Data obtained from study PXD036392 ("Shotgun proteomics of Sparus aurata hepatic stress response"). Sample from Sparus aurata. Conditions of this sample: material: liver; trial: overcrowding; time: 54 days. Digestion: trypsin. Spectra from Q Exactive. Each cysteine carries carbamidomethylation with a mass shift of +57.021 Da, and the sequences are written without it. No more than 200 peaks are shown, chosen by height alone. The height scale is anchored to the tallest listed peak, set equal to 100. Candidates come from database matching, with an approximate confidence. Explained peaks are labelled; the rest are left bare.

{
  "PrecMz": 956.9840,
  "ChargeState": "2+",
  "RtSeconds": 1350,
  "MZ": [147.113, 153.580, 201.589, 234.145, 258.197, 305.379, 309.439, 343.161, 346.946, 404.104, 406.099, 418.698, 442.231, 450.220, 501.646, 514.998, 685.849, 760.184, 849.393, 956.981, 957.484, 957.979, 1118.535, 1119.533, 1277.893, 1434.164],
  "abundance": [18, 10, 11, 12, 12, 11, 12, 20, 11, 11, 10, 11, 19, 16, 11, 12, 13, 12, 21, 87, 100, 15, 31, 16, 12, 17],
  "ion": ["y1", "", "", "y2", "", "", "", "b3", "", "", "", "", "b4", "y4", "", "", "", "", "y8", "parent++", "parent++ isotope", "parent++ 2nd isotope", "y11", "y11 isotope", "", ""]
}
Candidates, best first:
#1 LNDVAGPKPTAPSSQSESK, probability 0.90
PTMs: none | Error: -0.2 ppm | Share of listed intensity explained: 67% | Bonds covered: 7 of 18 | Species: Sparus aurata | Residues whose order the peaks leave open: L1-D3, A5-K8, P9-A11, P12-Q15, S16-E17